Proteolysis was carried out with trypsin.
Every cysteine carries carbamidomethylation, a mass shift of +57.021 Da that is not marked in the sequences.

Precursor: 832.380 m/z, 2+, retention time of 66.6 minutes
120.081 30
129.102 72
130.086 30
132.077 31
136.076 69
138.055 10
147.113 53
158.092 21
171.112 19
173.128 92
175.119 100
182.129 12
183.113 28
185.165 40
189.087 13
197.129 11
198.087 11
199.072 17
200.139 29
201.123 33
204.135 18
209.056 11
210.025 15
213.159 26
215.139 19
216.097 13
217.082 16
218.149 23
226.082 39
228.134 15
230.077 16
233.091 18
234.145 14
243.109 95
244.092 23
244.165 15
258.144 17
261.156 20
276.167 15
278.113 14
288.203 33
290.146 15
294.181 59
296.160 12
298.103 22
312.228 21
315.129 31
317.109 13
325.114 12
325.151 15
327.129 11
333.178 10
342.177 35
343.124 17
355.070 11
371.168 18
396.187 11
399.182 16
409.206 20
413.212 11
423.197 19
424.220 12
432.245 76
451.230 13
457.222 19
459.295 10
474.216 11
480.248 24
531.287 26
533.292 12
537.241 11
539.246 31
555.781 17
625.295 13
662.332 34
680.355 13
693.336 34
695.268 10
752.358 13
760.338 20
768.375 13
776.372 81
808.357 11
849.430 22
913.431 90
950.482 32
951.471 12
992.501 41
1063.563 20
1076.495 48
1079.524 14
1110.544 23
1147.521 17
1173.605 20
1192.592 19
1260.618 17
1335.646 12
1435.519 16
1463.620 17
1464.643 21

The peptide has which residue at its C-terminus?
Arginine, R.

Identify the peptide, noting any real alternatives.
SISDNAYHNMLQDR (prob. 0.99)

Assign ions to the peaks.
y1 +R at 175.12; y2 +D at 290.15; y4 +LQ at 531.29; y5 +M at 662.33; y6 +N at 776.37; y7 +H at 913.43; y7++ at 457.22; y8 +Y at 1076.50; y9 +A at 1147.52; y12 +SDN at 1463.62; b2 +SI at 201.12; y1-NH3 at 158.09; b2-H2O at 183.11; a2 at 173.13; internal SDN at 317.11; imm Y at 136.08

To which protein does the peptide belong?
Paramyosin (A0A3Q0KIP4), residues 150 to 163; the same sequence is also encoded elsewhere (other genes: 2).

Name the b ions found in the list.
b2.